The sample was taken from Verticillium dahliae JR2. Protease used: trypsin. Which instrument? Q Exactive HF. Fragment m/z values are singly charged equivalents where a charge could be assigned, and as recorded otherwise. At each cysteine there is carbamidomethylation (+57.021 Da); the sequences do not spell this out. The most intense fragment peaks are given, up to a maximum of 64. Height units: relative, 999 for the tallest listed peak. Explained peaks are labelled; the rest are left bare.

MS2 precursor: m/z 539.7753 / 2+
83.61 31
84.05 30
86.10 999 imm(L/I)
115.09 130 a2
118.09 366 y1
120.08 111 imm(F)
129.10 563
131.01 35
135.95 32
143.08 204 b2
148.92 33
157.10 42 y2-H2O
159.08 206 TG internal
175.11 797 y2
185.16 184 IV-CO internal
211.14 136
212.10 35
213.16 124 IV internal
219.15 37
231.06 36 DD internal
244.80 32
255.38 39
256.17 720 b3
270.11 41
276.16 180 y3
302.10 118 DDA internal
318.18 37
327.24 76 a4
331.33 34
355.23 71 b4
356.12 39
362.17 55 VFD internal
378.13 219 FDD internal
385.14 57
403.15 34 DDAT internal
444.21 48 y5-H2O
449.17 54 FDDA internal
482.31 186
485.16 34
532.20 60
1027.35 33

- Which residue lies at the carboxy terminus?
  It is valine (V).

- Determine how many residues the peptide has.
  The peptide has 11 residues.

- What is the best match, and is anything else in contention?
  1. AAIVFDDATGV - 99%

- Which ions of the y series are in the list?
  y1, y2 and y3.

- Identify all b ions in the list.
  b2, b3 and b4.

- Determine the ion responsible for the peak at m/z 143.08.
  m/z 143.08 is labelled b2, which refers to the first 2 residues (AA), charge 1+.

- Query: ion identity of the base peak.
  It is imm(L/I) at m/z 86.10: the immonium ion of leucine or isoleucine.